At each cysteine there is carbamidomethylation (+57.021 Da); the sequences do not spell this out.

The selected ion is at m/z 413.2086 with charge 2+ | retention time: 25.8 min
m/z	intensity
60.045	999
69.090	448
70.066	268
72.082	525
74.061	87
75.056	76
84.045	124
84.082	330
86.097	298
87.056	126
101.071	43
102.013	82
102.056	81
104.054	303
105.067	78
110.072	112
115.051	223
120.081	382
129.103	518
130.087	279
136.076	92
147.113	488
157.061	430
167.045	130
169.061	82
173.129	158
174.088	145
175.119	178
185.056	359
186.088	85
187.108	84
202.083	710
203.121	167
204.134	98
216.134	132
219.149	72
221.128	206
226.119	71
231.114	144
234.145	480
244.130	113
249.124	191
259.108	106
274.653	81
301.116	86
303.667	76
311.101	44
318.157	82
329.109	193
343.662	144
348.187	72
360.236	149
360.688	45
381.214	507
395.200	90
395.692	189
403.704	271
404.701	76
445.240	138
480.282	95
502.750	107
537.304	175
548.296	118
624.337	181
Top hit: SNSGVFSK
Assignment confidence: 99%
Calculated mass: 824.4028 Da
Backbone bonds with an ion: 6 of 7
From protein: Protein disulfide-isomerase (P4hb, P09103)
Residues: 190-197
Residues the ladder does not order: S1-N2
Explained peaks:
a1 60.05
Imm-V 72.08
Imm-K-NH3 84.08
Imm-N 87.06
Imm-F 120.08
y1-H2O 129.10
y1-NH3 130.09
y1 147.11
a2 174.09
b2-NH3 185.06
b2 202.08
y2-H2O 216.13
SGV-H2O internal 226.12
y2 234.15
SGV internal 244.13
y6-H2O(2+) 303.67
b4-NH3 329.11
y7-H2O(2+) 360.69
y3 381.21
y4 480.28
y5 537.30
y6 624.34

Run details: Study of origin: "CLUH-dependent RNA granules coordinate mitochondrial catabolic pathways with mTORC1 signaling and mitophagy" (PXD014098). Derived from Mus musculus. Sample details: material: primary hepatocytes; genotype: liver-specific Cluh knockout. enzyme=trypsin. Data were collected with HCD fragmentation on Q Exactive.